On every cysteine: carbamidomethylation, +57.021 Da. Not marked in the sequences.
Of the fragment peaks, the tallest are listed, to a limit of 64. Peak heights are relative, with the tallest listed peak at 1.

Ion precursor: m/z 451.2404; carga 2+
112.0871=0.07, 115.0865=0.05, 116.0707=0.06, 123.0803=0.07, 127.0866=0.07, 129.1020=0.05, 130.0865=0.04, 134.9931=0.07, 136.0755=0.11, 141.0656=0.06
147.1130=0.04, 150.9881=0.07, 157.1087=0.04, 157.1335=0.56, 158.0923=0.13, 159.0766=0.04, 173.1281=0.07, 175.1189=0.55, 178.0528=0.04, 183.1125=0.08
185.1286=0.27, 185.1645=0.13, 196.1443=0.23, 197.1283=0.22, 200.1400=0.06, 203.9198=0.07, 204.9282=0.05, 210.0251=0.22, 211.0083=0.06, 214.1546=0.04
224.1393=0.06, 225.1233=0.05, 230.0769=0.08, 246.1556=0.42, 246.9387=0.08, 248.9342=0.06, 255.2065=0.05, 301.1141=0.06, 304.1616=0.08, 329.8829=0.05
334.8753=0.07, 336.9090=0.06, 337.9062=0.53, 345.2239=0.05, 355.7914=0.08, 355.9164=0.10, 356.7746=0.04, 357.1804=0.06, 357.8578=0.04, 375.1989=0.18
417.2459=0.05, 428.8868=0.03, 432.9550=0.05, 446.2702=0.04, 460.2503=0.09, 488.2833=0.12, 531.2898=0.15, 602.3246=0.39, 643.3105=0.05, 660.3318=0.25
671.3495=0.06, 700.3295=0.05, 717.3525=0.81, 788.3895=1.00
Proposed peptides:
  IADNLEAR, probability 99%
Formula: C37H64N12O14 | Calculated monoisotopic mass: 900.4665 Da | Mass error: -0.3 ppm | Share of listed intensity explained: 53% | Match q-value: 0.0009 | Protein match: Large-conductance mechanosensitive channel (mscL, Q31LP8) | Location: 126-133 | Protein's organism: Synechococcus elongatus | Observed mass: 900.466 Da
Explained peaks: 175.12 = y1, 246.16 = y2, 375.20 = y3, 488.28 = y4, 602.32 = y5, 717.35 = y6, 788.39 = y7, 185.13 = b2, 157.11 = y1-H2O, 158.09 = y1-NH3, 700.33 = y6-NH3, 157.13 = a2, 230.08 = int. DN, 301.11 = int. ADN, 112.09 = R-NH3 immonium

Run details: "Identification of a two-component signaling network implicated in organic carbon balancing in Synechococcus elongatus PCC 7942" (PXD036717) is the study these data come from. Organism of origin: Synechococcus elongatus PCC 7942 = FACHB-805. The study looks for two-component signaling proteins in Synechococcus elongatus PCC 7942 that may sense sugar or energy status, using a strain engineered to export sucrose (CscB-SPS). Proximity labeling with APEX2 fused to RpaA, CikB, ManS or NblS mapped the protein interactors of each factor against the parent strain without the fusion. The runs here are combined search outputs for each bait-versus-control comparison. Sample details: strain: PCC 7942; material: cells; genotype: sucrose export strain (CscB-SPS); extract: streptavidin-enriched biotinylated proteins; comparison: ManS-APEX2 bait versus parent strain without fusion. Peptides were generated by digestion with trypsin. Spectra from Q Exactive. Multiply charged fragments may be listed at their singly charged m/z, since the data were charge-deconvoluted.